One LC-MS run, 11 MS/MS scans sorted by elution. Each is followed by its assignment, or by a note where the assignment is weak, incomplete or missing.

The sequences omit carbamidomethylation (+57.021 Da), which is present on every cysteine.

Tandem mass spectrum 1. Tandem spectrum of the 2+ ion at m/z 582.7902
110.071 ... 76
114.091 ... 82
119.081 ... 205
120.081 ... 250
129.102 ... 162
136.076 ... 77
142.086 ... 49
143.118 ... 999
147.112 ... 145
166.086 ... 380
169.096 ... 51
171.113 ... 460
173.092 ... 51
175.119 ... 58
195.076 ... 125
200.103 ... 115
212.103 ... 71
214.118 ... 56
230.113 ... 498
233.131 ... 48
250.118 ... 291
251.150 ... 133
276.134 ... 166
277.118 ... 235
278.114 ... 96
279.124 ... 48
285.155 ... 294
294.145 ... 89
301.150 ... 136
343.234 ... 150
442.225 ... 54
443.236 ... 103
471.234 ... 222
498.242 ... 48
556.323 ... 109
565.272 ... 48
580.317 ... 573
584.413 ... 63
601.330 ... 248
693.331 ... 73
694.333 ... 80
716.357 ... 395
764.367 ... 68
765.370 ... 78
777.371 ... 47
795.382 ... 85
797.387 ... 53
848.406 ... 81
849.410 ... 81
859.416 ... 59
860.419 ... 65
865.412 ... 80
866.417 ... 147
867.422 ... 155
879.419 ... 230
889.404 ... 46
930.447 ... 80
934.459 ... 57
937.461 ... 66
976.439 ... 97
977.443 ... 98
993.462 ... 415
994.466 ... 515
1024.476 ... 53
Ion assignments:
- 147.112: y1 +K
- 693.331: y6
- 764.367: y7 +A
- 301.150: b3 +DGK
- 930.447: b9
- 129.102: y1-H2O
- 694.333: y6 isotope
- 765.370: y7 isotope
Suggested sequence: DGKVATDGWSK as its M+1 isotope
How sure: uncertain, 60%
Not ruled out: something unlisted (uncertain, 40%)

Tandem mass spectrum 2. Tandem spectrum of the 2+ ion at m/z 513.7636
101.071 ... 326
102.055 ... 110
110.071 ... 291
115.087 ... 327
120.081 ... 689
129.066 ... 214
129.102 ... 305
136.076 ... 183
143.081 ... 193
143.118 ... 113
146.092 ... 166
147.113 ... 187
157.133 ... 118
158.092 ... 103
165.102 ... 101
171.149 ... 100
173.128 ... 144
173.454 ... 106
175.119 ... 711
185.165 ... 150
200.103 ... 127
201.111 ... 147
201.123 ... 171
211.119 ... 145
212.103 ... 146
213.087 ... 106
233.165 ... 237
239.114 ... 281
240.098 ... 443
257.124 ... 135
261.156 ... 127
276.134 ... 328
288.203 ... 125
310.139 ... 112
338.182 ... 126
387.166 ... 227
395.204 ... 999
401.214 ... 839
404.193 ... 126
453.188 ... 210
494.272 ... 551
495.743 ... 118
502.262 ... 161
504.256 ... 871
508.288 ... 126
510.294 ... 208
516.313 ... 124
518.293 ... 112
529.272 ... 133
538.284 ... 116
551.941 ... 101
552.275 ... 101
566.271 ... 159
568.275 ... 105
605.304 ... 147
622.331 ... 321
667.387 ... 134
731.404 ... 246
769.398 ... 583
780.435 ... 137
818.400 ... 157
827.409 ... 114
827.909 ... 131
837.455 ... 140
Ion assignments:
- 175.119: y1 +R
- 338.182: y2 +Y
- 395.204: y3 +G
- 494.272: y4 +V
- 622.331: y5 +Q
- 769.398: y6 +F
- 257.124: b2 +QQ
- 404.193: b3 +F
- 158.092: y1-NH3
- 605.304: y5-NH3
- 239.114: b2-H2O
- 240.098: b2-NH3
- 387.166: b3-NH3
- 101.071: a1
- 504.256: parent-H2O^2
- 276.134: int QF
- 120.081: immonium F
- 136.076: immonium Y
Suggested sequence: QQFQVGYR as its M+1 isotope
How sure: secure, 99%
Not ruled out: none close

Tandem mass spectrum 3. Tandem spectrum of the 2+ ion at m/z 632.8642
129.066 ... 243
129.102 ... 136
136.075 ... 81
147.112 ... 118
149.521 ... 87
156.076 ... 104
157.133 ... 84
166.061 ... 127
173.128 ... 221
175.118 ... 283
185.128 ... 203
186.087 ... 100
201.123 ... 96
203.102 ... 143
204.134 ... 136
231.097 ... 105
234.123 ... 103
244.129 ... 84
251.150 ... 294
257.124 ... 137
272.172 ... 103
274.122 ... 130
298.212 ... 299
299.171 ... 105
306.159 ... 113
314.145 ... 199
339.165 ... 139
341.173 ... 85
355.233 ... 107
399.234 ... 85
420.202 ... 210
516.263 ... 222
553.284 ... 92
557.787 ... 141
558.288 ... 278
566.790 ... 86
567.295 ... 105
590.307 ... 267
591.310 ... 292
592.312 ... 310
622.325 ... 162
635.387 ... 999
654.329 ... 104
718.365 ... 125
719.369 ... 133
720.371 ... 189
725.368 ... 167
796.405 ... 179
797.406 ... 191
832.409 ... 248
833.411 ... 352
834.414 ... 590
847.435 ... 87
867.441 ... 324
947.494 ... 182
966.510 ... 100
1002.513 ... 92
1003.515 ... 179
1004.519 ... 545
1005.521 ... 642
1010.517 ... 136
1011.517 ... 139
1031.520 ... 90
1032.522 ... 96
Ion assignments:
- 175.118: y1 +R
- 272.172: y2 +P
- 553.284: y5 +SGH
- 654.329: y6 +T
- 725.368: y7 +A
- 796.405: y8 +A
- 867.441: y9 +A
- 966.510: y10 +V
- 185.128: b2 +LA
- 298.212: b3 +L
- 157.133: a2
- 797.406: y8 isotope
Suggested sequence: LALVAAATSGHPR as its M+1 isotope
How sure: secure, 99%
Not ruled out: none close

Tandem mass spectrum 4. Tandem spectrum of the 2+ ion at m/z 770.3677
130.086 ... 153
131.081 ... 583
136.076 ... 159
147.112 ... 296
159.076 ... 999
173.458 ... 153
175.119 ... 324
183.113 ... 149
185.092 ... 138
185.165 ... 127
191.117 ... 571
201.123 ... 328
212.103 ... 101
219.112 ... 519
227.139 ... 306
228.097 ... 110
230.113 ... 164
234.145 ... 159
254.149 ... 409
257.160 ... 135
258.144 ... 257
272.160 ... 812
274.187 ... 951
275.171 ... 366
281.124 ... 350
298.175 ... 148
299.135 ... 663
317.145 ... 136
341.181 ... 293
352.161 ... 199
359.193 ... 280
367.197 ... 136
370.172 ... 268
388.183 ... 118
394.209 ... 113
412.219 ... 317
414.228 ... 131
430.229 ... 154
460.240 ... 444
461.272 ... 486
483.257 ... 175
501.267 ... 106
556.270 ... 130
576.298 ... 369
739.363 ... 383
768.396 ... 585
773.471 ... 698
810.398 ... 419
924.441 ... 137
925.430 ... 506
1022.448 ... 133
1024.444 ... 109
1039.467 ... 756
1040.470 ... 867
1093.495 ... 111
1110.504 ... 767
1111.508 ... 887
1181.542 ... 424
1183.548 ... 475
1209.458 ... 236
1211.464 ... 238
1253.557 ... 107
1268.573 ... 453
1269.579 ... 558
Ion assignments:
- 147.112: y1 +K
- 275.171: y2 +Q
- 461.272: y4 +SV
- 576.298: y5 +D
- 739.363: y6 +Y
- 810.398: y7 +A
- 925.430: y8 +N[Deamidated]
- 1039.467: y9 +N
- 1110.504: y10 +A
- 1181.542: y11 +A
- 1268.573: y12 +S
- 159.076: b2 +SA
- 272.160: b3 +L
- 359.193: b4 +S
- 430.229: b5 +A
- 501.267: b6 +A
- 130.086: y1-NH3
- 257.160: y2-H2O
- 258.144: y2-NH3
- 1022.448: y9-NH3
- 254.149: b3-H2O
- 341.181: b4-H2O
- 412.219: b5-H2O
- 483.257: b6-H2O
- 131.081: a2
- 183.113: int LS-H2O
- 201.123: int LS
- 212.103: int SAA-H2O
- 230.113: int SAA
- 136.076: immonium Y
- 1040.470: y9 isotope
- 1111.508: y10 isotope
- 1269.579: y12 isotope
Suggested sequence: SALSAANN[Deamidated]AYDSVQK
How sure: favoured, 70%
Not ruled out: SALSAAN[Deamidated]NAYDSVQK (outside chance, 30%)
The site of the modification is ambiguous.

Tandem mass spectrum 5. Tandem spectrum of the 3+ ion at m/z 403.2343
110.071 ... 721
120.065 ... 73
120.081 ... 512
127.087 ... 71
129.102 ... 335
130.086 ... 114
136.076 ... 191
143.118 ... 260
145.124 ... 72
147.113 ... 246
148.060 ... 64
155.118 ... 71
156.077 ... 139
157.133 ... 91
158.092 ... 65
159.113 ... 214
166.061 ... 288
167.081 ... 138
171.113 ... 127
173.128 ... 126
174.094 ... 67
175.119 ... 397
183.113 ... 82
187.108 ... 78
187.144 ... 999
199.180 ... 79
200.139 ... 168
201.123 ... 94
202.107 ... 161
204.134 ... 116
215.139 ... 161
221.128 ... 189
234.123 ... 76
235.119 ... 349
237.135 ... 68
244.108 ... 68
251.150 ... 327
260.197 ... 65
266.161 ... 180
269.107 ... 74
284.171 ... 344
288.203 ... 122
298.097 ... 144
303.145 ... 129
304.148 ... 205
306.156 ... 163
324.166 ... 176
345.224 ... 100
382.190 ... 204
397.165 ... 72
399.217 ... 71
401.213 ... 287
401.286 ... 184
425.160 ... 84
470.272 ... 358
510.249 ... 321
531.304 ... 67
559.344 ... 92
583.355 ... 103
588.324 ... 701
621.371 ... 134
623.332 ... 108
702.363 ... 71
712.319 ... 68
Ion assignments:
- 147.113: y1 +K
- 284.171: y2 +H
- 470.272: y4 +SV
- 583.355: y5 +L
- 251.150: b2 +IH
- 382.190: b3 +M
- 510.249: b4 +Q
- 623.332: b5 +L
- 129.102: y1-H2O
- 130.086: y1-NH3
- 266.161: y2-H2O
- 306.156: int SVH-H2O
- 324.166: int SVH
- 397.165: int HMQ
- 110.071: immonium H
Suggested sequence: IHMQLLSVHK as its M+2 isotope
How sure: secure, 99%
Not ruled out: none close

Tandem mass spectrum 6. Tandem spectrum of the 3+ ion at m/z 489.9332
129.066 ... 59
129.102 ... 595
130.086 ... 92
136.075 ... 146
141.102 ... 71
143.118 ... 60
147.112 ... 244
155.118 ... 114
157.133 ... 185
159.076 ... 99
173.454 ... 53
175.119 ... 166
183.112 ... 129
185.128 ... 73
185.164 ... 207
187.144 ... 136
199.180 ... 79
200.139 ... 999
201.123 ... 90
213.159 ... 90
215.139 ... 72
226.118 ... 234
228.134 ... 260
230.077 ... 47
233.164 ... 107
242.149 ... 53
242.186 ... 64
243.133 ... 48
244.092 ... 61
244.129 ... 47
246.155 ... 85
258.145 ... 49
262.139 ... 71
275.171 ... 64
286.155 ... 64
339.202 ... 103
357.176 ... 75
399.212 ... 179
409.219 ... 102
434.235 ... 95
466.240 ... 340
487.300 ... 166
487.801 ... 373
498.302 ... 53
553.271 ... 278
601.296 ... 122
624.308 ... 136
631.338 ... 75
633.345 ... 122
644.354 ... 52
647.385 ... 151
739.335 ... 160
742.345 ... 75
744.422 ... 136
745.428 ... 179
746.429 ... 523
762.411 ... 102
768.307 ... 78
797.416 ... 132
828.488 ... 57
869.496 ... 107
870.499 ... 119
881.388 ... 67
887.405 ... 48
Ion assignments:
- 175.119: y1 +R
- 246.155: y2 +A
- 409.219: y3 +Y
- 466.240: y4 +G
- 553.271: y5 +S
- 624.308: y6 +A
- 739.335: y7 +D
- 242.186: b2 +IK
- 136.075: immonium Y
Suggested sequence: IKPQLFDASGYAR as its M+2 isotope
How sure: secure, 99%
Not ruled out: none close

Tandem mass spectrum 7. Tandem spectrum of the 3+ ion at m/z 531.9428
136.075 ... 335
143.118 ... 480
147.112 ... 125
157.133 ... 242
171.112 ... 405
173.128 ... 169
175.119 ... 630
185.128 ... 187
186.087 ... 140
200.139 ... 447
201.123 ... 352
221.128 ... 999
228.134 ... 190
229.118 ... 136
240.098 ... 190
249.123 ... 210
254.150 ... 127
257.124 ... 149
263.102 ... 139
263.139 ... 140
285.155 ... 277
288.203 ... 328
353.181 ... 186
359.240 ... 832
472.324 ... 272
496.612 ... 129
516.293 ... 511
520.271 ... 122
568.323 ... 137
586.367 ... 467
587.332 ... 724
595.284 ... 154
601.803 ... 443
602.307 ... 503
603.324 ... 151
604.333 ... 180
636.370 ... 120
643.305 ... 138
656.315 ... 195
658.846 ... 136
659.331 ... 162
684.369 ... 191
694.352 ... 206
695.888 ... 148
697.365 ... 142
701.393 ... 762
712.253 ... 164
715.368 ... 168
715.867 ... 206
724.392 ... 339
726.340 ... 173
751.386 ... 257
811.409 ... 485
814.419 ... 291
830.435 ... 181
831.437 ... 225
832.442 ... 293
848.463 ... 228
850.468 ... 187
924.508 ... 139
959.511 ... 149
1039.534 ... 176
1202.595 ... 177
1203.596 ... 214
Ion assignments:
- 175.119: y1 +R
- 288.203: y2 +I
- 359.240: y3 +A
- 472.324: y4 +L
- 586.367: y5 +N
- 701.393: y6 +D
- 848.463: y7 +F
- 257.124: b2 +QQ
- 643.305: b6
- 684.369: y6-NH3
- 831.437: y7-NH3
- 240.098: b2-NH3
- 353.181: b3-NH3
- 726.340: b7-H2O
- 832.442: y7-NH3 isotope
Suggested sequence: QQLSGETFDNLAIR as its M+2 isotope
How sure: secure, 99%
Not ruled out: none close

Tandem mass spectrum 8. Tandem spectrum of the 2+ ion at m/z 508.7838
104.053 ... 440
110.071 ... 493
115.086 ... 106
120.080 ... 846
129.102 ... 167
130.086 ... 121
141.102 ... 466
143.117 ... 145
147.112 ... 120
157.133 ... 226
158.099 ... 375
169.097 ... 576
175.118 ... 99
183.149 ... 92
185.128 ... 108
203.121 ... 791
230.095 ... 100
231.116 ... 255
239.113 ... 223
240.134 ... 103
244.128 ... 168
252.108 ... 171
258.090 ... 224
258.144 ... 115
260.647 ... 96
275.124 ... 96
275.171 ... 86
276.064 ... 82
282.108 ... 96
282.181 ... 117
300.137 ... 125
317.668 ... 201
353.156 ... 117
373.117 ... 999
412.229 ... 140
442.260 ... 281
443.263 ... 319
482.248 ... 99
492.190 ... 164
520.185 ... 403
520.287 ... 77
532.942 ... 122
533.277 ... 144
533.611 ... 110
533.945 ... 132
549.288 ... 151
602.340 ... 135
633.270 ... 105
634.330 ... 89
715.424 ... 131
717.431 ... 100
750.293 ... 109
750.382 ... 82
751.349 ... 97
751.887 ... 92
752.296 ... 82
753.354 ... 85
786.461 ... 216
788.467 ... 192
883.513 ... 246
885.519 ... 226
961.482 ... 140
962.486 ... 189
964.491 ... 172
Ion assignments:
- 175.118: y1 +R
- 602.340: y4 +QLW
- 715.424: y5 +L
- 786.461: y6 +A
- 883.513: y7 +P
- 442.260: y7^2
- 300.137: b3 +MPA
- 104.053: immonium M
Suggested sequence: MPALQLWR as its M+2 isotope
How sure: probable, 85%
Not ruled out: something unlisted (outside chance, 15%)

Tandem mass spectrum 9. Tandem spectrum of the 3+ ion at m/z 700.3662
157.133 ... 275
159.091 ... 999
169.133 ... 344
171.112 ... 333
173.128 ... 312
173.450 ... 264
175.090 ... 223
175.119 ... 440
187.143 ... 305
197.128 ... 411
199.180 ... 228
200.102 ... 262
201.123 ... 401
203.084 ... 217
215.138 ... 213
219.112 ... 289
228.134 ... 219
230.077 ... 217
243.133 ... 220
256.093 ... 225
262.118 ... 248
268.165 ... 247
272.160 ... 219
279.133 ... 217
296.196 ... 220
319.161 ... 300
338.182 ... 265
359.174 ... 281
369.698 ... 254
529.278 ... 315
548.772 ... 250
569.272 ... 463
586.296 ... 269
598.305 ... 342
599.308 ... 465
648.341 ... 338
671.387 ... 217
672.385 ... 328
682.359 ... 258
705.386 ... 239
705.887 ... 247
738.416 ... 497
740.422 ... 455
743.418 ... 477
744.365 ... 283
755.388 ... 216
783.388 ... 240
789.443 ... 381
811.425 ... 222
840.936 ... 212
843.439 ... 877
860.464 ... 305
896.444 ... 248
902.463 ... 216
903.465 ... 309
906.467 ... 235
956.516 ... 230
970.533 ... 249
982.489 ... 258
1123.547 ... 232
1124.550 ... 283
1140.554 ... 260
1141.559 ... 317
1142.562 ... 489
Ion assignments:
- 738.416: y6
- 982.489: y8 +DE
- 1140.554: y10 +GT
- 744.365: b7
- 843.439: b8 +V
- 956.516: b9 +L
- 1123.547: y10-NH3
- 1124.550: y10-NH3 isotope
- 1141.559: y10 isotope
- 1142.562: y10 2nd isotope
Suggested sequence: KGELVCGVLGTDEPFSFLK as its M+3 isotope
How sure: favoured, 70%
Not ruled out: something unlisted (outside chance, 30%)

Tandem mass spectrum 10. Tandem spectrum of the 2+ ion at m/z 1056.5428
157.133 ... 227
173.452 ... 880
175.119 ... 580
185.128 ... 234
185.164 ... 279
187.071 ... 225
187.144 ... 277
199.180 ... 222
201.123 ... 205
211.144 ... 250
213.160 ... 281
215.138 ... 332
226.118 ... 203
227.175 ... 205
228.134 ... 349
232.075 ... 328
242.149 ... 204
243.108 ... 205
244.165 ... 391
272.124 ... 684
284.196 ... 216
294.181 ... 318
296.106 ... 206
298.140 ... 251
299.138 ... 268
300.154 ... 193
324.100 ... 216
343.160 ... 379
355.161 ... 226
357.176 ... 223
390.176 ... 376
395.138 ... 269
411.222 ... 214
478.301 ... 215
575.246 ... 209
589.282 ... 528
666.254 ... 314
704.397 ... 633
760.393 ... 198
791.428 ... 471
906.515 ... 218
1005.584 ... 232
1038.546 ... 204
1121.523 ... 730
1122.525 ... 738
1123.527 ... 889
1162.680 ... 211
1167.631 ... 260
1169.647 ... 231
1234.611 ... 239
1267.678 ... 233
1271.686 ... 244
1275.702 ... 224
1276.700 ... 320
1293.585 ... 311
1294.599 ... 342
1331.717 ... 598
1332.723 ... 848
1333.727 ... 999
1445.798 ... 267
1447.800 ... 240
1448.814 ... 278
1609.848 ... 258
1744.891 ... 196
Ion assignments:
- 294.181: y2 +FK
- 478.301: y4 +AL
- 704.397: y6 +PE
- 791.428: y7 +S
- 272.124: b3 +DGV
- 343.160: b4 +A
- 666.254: b6 +CY
Suggested sequence: DGVACYIGNGVVLSPEALFK as its M+3 isotope
How sure: uncertain, 60%
Not ruled out: DGVACYIGN[Deamidated]GVVLSPEALFK as its M+2 isotope (outside chance, 30%)
The 1 Da shift has two readings: isotope or deamidation.

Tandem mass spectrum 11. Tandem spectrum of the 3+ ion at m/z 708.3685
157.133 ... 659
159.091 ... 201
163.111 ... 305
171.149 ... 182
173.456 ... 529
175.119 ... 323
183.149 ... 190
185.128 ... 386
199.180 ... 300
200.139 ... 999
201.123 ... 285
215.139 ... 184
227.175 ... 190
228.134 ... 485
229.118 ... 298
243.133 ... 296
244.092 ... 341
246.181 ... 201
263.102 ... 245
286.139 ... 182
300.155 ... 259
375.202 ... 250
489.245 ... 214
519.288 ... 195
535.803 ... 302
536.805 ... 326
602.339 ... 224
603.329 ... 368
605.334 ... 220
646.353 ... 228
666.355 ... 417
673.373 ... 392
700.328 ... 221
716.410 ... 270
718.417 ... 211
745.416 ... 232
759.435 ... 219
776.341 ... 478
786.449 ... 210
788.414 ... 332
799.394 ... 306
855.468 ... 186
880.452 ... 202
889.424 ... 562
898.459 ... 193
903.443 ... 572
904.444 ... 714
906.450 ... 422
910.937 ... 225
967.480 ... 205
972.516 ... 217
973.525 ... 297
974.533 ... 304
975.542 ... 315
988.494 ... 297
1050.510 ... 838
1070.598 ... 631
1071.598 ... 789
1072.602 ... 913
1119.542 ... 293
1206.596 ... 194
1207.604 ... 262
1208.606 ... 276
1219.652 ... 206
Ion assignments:
- 246.181: y2 +VK
- 788.414: y7
- 903.443: y8 +D
- 1050.510: y9 +F
- 1206.596: y11 +GV
- 228.134: b2 +NI
- 375.202: b3 +F
- 489.245: b4 +N
- 673.373: b6 +IA
- 786.449: b7 +I
- 972.516: b9 +EG
- 898.459: b8-NH3
- 200.139: a2
- 286.139: int EGV
- 300.155: int IEG
- 904.444: y8 isotope
- 973.525: b9 isotope
- 974.533: b9 2nd isotope
- 975.542: b9 3rd isotope
- 1207.604: y11 isotope
- 1208.606: y11 2nd isotope
Suggested sequence: NIFNIAIEGVFDDAQDIVK as its M+2 isotope
How sure: secure, 99%
Not ruled out: none close

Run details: The digest was prepared with trypsin. The instrument was Orbitrap Fusion, and the fragmentation method was HCD.